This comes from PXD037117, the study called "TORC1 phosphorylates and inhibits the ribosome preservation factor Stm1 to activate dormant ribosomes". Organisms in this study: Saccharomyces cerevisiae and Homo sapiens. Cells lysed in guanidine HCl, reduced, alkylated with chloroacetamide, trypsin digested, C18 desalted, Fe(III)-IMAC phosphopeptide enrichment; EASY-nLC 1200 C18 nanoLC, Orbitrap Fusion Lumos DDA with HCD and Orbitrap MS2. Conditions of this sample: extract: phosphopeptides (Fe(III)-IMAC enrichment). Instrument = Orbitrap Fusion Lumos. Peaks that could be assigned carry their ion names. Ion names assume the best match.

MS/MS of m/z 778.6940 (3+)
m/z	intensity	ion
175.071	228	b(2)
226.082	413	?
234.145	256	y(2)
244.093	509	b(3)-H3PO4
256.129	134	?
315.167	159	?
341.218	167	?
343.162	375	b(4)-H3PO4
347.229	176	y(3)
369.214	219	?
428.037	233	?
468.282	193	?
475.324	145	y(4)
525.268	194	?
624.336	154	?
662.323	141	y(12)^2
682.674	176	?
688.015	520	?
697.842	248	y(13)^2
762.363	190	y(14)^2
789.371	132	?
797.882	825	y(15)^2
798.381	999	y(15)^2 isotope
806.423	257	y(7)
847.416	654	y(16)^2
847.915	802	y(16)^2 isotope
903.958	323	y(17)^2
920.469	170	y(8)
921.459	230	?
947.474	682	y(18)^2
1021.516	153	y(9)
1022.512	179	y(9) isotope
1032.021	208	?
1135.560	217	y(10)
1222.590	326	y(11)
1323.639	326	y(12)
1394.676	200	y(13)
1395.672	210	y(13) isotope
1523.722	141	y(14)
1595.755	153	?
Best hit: SSS(+79.97)VSLVAEATSNTNSEDKLSK - fair, 70% / SS(+79.97)SVSLVAEATSNTNSEDKLSK - speculative, 15% / S(+79.97)SSVSLVAEATSNTNSEDKLSK - speculative, 10%
The site of the modification is ambiguous.
Precursor neutral mass: 2333.060 Da